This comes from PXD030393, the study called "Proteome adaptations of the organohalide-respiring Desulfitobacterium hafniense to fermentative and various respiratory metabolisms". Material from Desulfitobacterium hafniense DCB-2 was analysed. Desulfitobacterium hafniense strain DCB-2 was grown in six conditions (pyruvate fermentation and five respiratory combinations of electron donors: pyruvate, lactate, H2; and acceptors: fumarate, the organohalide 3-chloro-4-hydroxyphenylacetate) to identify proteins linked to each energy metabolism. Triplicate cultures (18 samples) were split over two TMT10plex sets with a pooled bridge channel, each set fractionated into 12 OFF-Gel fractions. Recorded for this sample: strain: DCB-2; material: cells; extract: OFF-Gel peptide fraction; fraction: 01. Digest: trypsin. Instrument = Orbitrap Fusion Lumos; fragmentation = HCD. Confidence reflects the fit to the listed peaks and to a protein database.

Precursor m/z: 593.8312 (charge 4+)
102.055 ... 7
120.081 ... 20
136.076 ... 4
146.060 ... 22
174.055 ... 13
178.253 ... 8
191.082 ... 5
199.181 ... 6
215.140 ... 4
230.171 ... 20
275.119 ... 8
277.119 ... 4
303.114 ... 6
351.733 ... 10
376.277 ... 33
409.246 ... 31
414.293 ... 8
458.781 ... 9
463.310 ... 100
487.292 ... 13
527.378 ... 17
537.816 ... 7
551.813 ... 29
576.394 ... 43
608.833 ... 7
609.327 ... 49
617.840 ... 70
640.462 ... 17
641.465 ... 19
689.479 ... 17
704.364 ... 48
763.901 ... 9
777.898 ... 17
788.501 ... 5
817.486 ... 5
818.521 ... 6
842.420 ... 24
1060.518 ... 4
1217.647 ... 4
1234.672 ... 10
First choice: (+229.16)-K(+229.16)DDVGEDW(+3.99)FELISK(+229.16) (good, 90%)
Modifications: a TMT 6/10/11-plex tag on the N-terminus, a TMT 6/10/11-plex tag on K1, oxidation to kynurenine on W8 and a TMT 6/10/11-plex tag on K14
Error: +3.2 ppm
Bonds covered: 12 of 13
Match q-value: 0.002
Protein's organism: Desulfitobacterium hafniense
Observed mass: 2371.296 Da
Explained peaks: immonium E 102.06, immonium F 120.08, whole tag 230.17, int FE 277.12, b2++ 351.73, y1+ 376.28, b3++ 409.25, b4++ 458.78, y2+ 463.31, b5++ 487.29, b6++ 551.81, y3+ 576.39, b7++ 609.33, y4+ 689.48, b8++ 704.36, b9++ 777.90, b3+ 817.49, y5+ 818.52, b10++ 842.42, b7+ 1217.65